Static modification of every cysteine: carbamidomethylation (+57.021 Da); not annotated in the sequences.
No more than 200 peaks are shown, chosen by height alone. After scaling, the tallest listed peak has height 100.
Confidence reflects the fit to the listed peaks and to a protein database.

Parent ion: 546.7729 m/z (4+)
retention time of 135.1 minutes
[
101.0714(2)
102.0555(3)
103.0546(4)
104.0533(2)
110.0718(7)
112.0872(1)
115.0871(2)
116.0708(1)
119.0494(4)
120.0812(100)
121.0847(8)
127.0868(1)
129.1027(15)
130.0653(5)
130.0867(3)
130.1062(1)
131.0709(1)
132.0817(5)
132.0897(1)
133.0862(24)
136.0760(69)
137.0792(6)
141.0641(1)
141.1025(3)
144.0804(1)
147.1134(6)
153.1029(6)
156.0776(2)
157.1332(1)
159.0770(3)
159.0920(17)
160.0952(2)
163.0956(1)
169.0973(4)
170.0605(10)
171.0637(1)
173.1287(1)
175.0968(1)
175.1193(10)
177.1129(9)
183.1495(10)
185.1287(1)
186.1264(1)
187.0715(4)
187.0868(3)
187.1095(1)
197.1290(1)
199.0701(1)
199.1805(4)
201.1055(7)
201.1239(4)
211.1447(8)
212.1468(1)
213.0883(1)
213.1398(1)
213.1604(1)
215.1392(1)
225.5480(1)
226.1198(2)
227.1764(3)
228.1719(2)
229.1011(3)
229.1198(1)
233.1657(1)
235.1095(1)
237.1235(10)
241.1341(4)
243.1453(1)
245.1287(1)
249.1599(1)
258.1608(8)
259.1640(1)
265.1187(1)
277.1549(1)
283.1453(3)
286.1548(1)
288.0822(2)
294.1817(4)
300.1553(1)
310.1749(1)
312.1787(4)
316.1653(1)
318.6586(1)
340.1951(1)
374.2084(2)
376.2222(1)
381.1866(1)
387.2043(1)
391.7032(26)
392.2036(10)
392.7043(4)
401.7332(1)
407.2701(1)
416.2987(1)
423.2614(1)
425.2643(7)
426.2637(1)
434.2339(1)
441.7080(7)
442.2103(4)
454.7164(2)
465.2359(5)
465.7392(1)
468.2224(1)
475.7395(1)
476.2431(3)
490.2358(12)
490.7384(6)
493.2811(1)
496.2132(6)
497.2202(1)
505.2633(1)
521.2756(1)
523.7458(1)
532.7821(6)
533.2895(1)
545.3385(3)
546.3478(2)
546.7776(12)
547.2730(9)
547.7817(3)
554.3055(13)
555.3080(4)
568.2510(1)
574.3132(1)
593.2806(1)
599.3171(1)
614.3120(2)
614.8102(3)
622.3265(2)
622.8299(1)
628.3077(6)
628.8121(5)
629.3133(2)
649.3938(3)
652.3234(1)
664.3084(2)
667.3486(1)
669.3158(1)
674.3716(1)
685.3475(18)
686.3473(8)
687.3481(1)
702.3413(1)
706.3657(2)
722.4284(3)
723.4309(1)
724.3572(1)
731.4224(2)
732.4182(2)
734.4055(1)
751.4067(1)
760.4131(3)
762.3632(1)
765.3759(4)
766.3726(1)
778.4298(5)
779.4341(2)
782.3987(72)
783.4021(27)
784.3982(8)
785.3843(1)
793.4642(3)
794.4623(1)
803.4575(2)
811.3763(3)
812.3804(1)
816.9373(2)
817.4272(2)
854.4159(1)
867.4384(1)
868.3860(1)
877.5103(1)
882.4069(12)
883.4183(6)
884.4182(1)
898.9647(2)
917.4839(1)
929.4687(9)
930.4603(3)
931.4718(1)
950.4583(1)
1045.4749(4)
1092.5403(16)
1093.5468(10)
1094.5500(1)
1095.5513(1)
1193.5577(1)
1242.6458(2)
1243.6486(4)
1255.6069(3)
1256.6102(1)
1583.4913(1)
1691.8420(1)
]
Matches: {"N(+0.98)KDHPAFAPLYFPMELHR": "99%"}
PTMs: deamidation on N1; Monoisotopic mass: 2183.0622 Da; Mass error: +0.1 ppm; Explained intensity: 65%; Cleavages seen: 13 of 17; Protein's organism: Homo sapiens; Residues whose order the peaks leave open: N1-H4, P5-A6
Assigned peaks:
102.06: imm(E)
104.05: imm(M)
110.07: imm(H)
112.09: imm(R-NH3)
120.08: imm(F)
121.08: imm(F) M+1
136.08: imm(Y)
137.08: imm(Y) M+1
141.10: PA-CO internal
169.10: PA internal
175.12: y1
183.15: PL-CO internal
201.11: PM-CO internal
211.14: PL internal
212.15: PL internal M+1
226.12: b2-H2O
229.10: PM internal
229.12: y5+++
245.13: FP internal
249.16: LY-CO internal
277.15: LY internal
312.18: y2
316.17: PAF internal
374.21: PLY internal
381.19: KDH internal
387.20: PAFA internal
391.70: y6++
392.20: y6++ M+1
392.70: y6++ M+2
425.26: y3
426.26: y3 M+1
441.71: b8++
442.21: b8++ M+1
465.24: y7++
465.74: y7++ M+1
468.22: a4
490.24: b9++
490.74: b9++ M+1
496.21: b4
497.22: b4 M+1
521.28: PLYF internal
546.78: precursor++++
554.31: y4
555.31: y4 M+1
628.31: b11++
628.81: b11++ M+1
629.31: b11++ M+2
664.31: b6
685.35: y5
686.35: y5 M+1
687.35: y5 M+2
765.38: y6-NH3
766.37: y6-NH3 M+1
782.40: y6
783.40: y6 M+1
784.40: y6 M+2
811.38: b7
812.38: b7 M+1
854.42: a8
882.41: b8
883.42: b8 M+1
884.42: b8 M+2
929.47: y7
1092.54: b10
1093.55: b10 M+1
1094.55: b10 M+2
1095.55: b10 M+3
1255.61: b11
1256.61: b11 M+1

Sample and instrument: The sample comes from Homo sapiens. Sample conditions: strain: MCF7; material: cell line. enzyme=trypsin. Peptides were fragmented with HCD.